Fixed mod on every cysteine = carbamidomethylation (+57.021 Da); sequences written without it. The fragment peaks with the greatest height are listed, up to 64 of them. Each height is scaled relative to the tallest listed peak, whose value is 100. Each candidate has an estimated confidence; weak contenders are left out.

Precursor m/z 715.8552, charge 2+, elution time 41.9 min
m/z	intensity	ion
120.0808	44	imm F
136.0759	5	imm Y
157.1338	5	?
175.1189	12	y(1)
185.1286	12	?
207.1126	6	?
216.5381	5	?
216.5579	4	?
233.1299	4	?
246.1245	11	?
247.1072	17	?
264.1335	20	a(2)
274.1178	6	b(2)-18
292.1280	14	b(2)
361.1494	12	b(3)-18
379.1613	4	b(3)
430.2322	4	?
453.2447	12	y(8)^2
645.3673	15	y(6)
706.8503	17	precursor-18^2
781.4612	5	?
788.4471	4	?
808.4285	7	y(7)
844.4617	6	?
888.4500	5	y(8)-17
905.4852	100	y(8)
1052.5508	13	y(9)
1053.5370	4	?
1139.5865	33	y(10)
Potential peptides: {"QYSFPYTQAAVR": "99%"}
Chemical formula: C66H95N17O19 | Theoretical neutral mass: 1429.6990 Da | Cleavages seen: 6 of 11 | Stretches of unproven order: Q1-Y2, T7-V11

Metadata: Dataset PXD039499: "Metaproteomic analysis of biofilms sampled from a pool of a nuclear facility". The protease used was trypsin. These spectra were measured on Q Exactive HF.